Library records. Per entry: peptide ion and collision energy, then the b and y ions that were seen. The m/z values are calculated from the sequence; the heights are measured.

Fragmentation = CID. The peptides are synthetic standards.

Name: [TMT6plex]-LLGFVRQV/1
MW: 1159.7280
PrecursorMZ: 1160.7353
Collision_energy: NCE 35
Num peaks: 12
343.254 8 b1
402.246 2 y3
456.338 21 b2
501.314 3 y4
513.360 26 b3
648.383 3 y5
660.428 64 b4
705.404 10 y6
759.497 61 b5
818.488 9 y7
915.598 100 b6
1043.656 54 b7

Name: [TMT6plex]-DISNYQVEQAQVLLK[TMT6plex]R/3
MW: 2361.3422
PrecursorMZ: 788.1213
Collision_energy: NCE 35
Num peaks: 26
345.197 27 b1
458.281 20 b2
528.858 13 y7^2
532.377 7 y2
545.313 13 b3
592.887 73 y8^2
645.461 13 y3
657.409 20 y9^2
659.356 53 b4
706.943 20 y10^2
758.545 47 y4
770.972 20 y11^2
822.419 33 b5
852.504 27 y12^2
857.613 27 y5
909.525 20 y13^2
950.478 47 b6
953.041 33 y14^2
985.672 20 y6
1009.583 73 y15^2
1049.547 47 b7
1056.709 20 y7
1094.623 100 b15^2
1178.589 33 b8
1184.768 13 y8
1313.810 20 y9

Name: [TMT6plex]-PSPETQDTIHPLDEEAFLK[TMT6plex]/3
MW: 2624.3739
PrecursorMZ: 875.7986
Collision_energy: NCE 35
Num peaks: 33
327.223 1 b1
376.276 16 y1
414.255 8 b2
489.360 17 y2
636.428 22 y3
640.350 12 b4
645.861 10 y9^2
668.341 24 b10^2
707.465 26 y4
714.390 17 y10^2
716.867 3 b11^2
741.398 6 b5
773.409 10 b12^2
821.456 5 y12^2
830.923 13 b13^2
836.508 12 y5
895.444 7 b14^2
959.965 24 b15^2
965.551 24 y6
984.484 30 b7
993.523 2 y15^2
995.484 13 b16^2
1069.018 14 b17^2
1080.578 20 y7
1085.531 21 b8
1106.570 7 y17^2
1125.560 6 b18^2
1150.086 2 y18^2
1193.661 11 y8
1198.615 70 b9
1290.714 100 y9
1335.674 28 b10
1427.773 7 y10

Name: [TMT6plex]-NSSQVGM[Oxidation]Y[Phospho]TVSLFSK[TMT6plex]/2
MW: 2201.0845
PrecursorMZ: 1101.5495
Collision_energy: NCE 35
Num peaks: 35
344.213 13 b1
376.276 33 y1
431.245 15 b2
463.308 37 y2
505.808 1 y7^2
518.277 16 b3
610.376 56 y3
627.323 4 y8^2
646.336 81 b4
723.460 25 y4
729.351 4 y10^2
745.404 100 b5
778.885 1 y11^2
802.426 27 b6
810.492 80 y5
842.915 3 y12^2
886.431 4 y13^2
909.561 26 y6
929.947 40 y14^2
949.461 15 b7
1010.608 24 y7
1192.491 9 b8
1253.638 17 y8
1293.538 10 b9
1392.607 25 b10
1400.673 9 y9
1457.695 84 y10
1479.639 5 b11
1556.763 30 y11
1592.723 10 b12
1684.822 1 y12
1739.791 19 b13
1771.854 8 y13
1826.823 4 b14
1858.886 9 y14

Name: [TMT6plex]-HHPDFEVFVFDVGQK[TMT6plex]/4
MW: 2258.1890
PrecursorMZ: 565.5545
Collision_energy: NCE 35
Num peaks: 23
252.671 8 y2^2
281.182 10 y3^2
330.716 13 y4^2
376.276 68 y1
388.229 5 y5^2
413.543 1 b8^3
446.566 10 b9^3
461.763 5 y6^2
495.589 14 b10^3
496.743 2 b6^2
504.288 42 b2
533.931 51 b11^3
546.277 12 b7^2
585.961 82 b13^3
619.811 15 b8^2
628.647 16 b14^3
660.424 5 y4
669.346 50 b9^2
742.880 23 b10^2
775.451 2 y5
800.393 100 b11^2
849.927 37 b12^2
878.461 18 y13^2

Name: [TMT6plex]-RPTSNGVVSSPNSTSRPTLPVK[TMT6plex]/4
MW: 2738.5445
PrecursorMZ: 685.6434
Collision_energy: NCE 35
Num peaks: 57
286.702 6 y3^2
343.244 1 y4^2
376.276 17 y1
386.271 4 b1
393.227 5 b5^2
409.926 1 y9^3
421.738 21 b6^2
438.936 1 y10^3
442.294 2 y6^2
471.272 37 b7^2
475.344 5 y2
476.951 1 y11^3
483.324 1 b2
509.302 15 y12^3
538.312 1 y13^3
564.322 27 b9^2
572.397 30 y3
584.372 4 b3
600.346 4 y15^3
607.838 25 b10^2
614.385 9 y9^2
619.664 35 b16^3
633.368 4 y16^3
652.376 4 y17^3
656.365 4 b11^2
657.901 26 y10^2
671.404 7 b4
713.386 4 b12^2
714.922 16 y11^2
719.401 1 y19^3
723.392 5 b19^3
753.083 2 y20^3
755.743 6 b20^3
756.902 2 b13^2
763.449 100 y12^2
785.447 5 b5
786.529 5 y5
788.766 1 b21^3
806.965 2 y13^2
807.426 36 b14^2
842.468 13 b6
850.481 91 y14^2
883.581 21 y6
900.015 52 y15^2
928.992 2 b16^2
941.537 21 b7
949.549 12 y16^2
978.060 7 y17^2
1028.043 1 b18^2
1035.081 1 y18^2
1040.605 6 b8
1084.585 5 b19^2
1127.637 3 b9
1129.121 3 y20^2
1177.647 1 y21^2
1182.645 4 b21^2
1214.669 7 b10

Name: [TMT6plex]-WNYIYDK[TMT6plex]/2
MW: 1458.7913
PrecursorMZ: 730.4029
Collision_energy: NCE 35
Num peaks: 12
376.276 81 y1
416.250 16 b1
491.303 13 y2
530.292 19 b2
654.366 34 y3
693.356 30 b3
767.450 21 y4
806.440 28 b4
930.513 22 y5
969.503 15 b5
1044.556 33 y6
1084.530 100 b6